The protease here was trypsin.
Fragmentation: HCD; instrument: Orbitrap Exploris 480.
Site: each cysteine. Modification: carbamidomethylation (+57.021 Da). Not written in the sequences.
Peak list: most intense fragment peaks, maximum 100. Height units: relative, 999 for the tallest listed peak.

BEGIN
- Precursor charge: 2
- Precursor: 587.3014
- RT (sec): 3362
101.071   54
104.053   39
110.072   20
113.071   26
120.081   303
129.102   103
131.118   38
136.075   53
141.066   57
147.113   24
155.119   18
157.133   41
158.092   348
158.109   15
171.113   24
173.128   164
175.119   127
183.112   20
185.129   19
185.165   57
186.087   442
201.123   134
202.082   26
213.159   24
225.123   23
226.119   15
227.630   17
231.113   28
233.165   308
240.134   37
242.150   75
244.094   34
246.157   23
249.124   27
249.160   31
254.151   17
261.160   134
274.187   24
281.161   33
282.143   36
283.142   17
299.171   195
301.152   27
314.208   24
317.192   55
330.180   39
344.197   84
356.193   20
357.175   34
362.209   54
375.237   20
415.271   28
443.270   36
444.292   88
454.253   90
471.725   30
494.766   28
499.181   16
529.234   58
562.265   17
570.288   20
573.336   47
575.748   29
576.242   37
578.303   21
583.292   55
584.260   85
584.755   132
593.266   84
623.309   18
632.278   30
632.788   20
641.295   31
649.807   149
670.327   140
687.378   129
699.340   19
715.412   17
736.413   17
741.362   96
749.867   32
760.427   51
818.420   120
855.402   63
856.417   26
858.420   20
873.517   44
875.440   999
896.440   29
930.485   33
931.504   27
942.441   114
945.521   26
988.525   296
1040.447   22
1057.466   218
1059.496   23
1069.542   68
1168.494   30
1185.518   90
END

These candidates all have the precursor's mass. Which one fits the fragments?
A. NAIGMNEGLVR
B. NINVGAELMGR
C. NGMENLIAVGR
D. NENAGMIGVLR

(A)
Matching b and y ions: 13 for A, 1 for B, 1 for C and 3 for D.

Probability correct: 90%
Peak assignments: 104.05 -> imm(M), 157.13 -> internal AI-CO, 158.09 -> a2, 171.11 -> internal IG, 175.12 -> y1, 185.13 -> internal AI, 185.17 -> internal LV-CO, 186.09 -> b2, 213.16 -> internal LV, 242.15 -> internal AIG, 244.09 -> internal NE, 274.19 -> y2, 281.16 -> b3-H2O, 282.14 -> b3-NH3, 299.17 -> b3, 344.20 -> y6++, 356.19 -> b4, 444.29 -> y4, 494.77 -> y9++, 573.34 -> y5, 578.30 -> precursor-H2O++, 687.38 -> y6, 818.42 -> y7, 858.42 -> y8-NH3, 875.44 -> y8, 988.53 -> y9
Likely co-fragmented peptide: LFTVLQDSNASEHAAR (3+), giving 246.16 -> y2, 261.16 -> b2, 317.19 -> y3, 362.21 -> b3, 454.25 -> y4, 583.29 -> y5, 670.33 -> y6, 741.36 -> y7, 855.40 -> y8, 942.44 -> y9, 1057.47 -> y10, 1185.52 -> y11